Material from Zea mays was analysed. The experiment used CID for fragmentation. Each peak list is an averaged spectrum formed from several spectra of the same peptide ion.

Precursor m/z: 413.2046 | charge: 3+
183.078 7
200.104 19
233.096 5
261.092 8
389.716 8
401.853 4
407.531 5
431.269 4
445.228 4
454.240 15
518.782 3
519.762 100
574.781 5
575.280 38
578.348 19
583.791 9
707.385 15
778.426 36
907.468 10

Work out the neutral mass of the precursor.
Multiplying (m/z − 1.00728) by 3 gives a neutral mass of 1236.592 Da.

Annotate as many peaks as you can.
431.269: y3 +QRK, 578.348: y4 +F, 707.385: y5 +E, 778.426: y6 +A, 389.716: y6++, 907.468: y7 +E, 454.240: y7++, 519.762: y8++ +M, 583.791: y9++ +Q, 200.104: b2 +AQ, 445.228: y7-H2O++, 574.781: y9-H2O++, 575.280: y9-NH3++, 183.078: b2-NH3, 407.531: parent-NH3+++, 233.096: int ME-CO, 261.092: int ME

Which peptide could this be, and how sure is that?
  AQMEAEFQRK [very high, 99%]

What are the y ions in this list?
y3, y4, y5, y6, y7, y8 and y9.

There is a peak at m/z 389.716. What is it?
At m/z 389.716: y6++, corresponding to the last 6 residues (AEFQRK), charge 2+.